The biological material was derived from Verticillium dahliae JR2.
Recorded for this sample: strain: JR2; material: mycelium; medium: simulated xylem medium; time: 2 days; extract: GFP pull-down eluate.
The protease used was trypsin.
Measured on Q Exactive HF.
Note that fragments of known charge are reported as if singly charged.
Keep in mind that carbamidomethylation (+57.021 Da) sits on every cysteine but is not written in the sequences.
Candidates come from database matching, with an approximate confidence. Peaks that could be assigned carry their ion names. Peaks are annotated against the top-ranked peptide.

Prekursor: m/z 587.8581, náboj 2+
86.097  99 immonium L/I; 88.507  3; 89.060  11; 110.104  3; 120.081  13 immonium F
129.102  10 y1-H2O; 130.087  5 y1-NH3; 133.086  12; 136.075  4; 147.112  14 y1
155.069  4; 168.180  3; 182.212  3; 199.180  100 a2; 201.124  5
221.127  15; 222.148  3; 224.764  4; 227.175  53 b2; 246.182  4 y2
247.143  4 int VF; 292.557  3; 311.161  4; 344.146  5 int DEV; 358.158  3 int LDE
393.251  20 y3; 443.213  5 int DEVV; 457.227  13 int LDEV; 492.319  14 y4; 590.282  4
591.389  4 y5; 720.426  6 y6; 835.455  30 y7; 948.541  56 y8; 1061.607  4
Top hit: LLLDEVVFVK - high, 99%
Formula: C57H95N11O15; Monoisotopic mass: 1173.7009 Da; Mass error: +0.6 ppm; Explained intensity: 85%; Protein: LSM complex subunit LSM3 (LSM3, A0A2J8FDY3); Protein positions: 20-29; Species: Verticillium dahliae; Measured neutral mass: 1173.702 Da